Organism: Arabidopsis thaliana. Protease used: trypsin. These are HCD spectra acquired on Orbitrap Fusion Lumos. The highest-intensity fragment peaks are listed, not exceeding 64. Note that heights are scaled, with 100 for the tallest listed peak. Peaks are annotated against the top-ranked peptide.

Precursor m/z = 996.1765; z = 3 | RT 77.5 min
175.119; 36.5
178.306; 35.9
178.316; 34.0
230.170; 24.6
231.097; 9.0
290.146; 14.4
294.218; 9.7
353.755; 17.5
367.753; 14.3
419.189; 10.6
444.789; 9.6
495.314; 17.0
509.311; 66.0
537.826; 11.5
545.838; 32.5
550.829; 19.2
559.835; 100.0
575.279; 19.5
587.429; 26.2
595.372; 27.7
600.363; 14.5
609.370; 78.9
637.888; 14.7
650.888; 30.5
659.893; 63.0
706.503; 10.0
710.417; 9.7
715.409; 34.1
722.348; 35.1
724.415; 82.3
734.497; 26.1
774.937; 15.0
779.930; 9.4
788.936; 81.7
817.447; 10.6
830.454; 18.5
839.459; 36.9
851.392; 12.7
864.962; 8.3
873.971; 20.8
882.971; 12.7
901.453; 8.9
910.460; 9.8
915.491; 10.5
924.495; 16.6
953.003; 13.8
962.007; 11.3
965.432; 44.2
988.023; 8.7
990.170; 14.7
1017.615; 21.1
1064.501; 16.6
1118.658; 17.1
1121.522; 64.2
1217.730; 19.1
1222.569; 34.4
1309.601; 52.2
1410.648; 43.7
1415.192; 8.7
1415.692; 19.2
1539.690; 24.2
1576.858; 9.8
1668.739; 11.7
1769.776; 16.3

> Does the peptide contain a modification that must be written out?
Yes. What should be reported: a TMT 6/10/11-plex tag on the N-terminus and a TMT 6/10/11-plex tag on K1.

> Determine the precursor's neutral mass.
The calculation (m/z − 1.00728) × 3 returns 2985.508 Da.

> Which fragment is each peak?
175.119 [y1], 230.170 [intact tag], 231.097 [int ET], 290.146 [y2], 294.218 [b1²⁺], 367.753 [b2²⁺], 419.189 [y3], 444.789 [b4²⁺], 509.311 [b5²⁺], 550.829 [b6-H2O²⁺], 559.835 [b6²⁺], 575.279 [y5], 587.429 [b1], 600.363 [b7-H2O²⁺], 609.370 [b7²⁺], 650.888 [b8-H2O²⁺], 659.893 [b8²⁺], 706.503 [a2], 715.409 [b9-H2O²⁺], 722.348 [y6], 724.415 [b9²⁺], 734.497 [b2], 779.930 [b10-H2O²⁺], 788.936 [b10²⁺], 830.454 [b11-H2O²⁺], 839.459 [b11²⁺], 851.392 [y7], 873.971 [b12-H2O²⁺], 882.971 [b12²⁺], 924.495 [b13-H2O²⁺], 953.003 [b14-H2O²⁺], 962.007 [b14²⁺], 965.432 [y8], 990.170 [prec-H2O³⁺], 1017.615 [b5], 1064.501 [y9], 1118.658 [b6], 1121.522 [y10], 1217.730 [b7], 1222.569 [y11], 1309.601 [y12], 1410.648 [y13], 1539.690 [y14], 1576.858 [b10], 1668.739 [y15], 1769.776 [y16]

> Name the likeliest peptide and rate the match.
* [TMT6plex]-K[TMT6plex]FPGETVTEETSTGVNEFGVEDR [99%]

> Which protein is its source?
Protein CURVATURE THYLAKOID 1D, chloroplastic (CURT1D, Q8LDD3), residues 55 to 77; it is shared, with other genes numbering 2.

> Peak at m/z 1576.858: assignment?
The ion b10 gives the peak at m/z 1576.858; it corresponds to the first 10 residues (KFPGETVTEE), charge 1+.